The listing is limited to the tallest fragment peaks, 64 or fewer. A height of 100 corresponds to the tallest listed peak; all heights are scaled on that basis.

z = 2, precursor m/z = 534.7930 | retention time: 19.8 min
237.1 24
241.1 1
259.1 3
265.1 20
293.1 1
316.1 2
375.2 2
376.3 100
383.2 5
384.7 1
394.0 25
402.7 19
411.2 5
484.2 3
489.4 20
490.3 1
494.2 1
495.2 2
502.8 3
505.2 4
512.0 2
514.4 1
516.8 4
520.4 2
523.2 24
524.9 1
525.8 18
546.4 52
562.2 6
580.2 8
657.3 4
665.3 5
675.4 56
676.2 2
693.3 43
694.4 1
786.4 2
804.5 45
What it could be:
* TYEEGLK(tmt) (prob. 0.99)
PTMs: a TMT 6/10/11-plex tag on K7 | Molecular formula: C45[13C]4H78N9[15N]O16 | Precursor mass error: +1.2 ppm | Matched intensity: 92% | Organism: Homo sapiens | Precursor neutral mass: 1067.571 Da | Residues the ladder does not order: none
Peak labels:
237.1 24 a2
241.1 1 n/a
259.1 3 n/a
265.1 20 b2
293.1 1 n/a
316.1 2 n/a
375.2 2 n/a
376.3 100 y1
383.2 5 n/a
384.7 1 n/a
394.0 25 b3
402.7 19 y5^2
411.2 5 n/a
484.2 3 y6^2
489.4 20 y2
490.3 1 y2 13C
494.2 1 n/a
495.2 2 a4
502.8 3 n/a
505.2 4 b4-H2O
512.0 2 n/a
514.4 1 n/a
516.8 4 n/a
520.4 2 n/a
523.2 24 b4
524.9 1 n/a
525.8 18 p-H2O^2
546.4 52 y3
562.2 6 b5-H2O
580.2 8 b5
657.3 4 n/a
665.3 5 a6
675.4 56 y4
676.2 2 n/a
693.3 43 b6
694.4 1 b6 13C
786.4 2 y5-H2O
804.5 45 y5

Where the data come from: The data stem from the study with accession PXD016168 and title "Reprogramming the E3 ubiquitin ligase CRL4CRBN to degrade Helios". This one is from Homo sapiens. Recorded for this sample: run type: fraction series; strain: Jurkat; material: cells; health: T-cell acute lymphoblastic leukemia cell line; time: 4 hours; tmt channels: vehicle (DMSO) x3, ALV1 1 µM, ALV2 1 µM; fraction: 4. Digested with trypsin. Fragment spectra were generated by CID and measured on Orbitrap Fusion Lumos. Fragment masses are of low resolution, good to about 0.5 m/z.